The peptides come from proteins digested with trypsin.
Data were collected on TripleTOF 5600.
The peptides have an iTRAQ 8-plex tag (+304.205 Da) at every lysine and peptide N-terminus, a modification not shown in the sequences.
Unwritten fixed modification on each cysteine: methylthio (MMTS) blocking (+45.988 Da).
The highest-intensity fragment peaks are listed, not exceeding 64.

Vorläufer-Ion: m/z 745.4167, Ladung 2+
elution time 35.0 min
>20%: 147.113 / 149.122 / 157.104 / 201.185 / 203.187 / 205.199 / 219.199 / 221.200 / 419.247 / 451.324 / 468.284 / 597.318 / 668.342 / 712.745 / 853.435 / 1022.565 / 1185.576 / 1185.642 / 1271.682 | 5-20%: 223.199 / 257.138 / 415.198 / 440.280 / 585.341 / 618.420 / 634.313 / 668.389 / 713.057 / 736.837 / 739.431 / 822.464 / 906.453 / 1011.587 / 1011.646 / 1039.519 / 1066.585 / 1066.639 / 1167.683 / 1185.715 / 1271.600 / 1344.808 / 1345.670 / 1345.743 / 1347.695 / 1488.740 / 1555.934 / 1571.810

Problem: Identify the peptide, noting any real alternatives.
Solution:
#1 YEAANWK (prob. 90%)

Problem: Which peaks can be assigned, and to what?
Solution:
mz,ion
451.324,y1
822.464,y4
1022.565,y6
468.284,b1
597.318,b2
853.435,b5
1039.519,b6
440.280,a1

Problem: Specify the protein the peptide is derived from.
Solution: Proteasome subunit alpha type-6 (PSMA6, P60900), residues 96 to 102.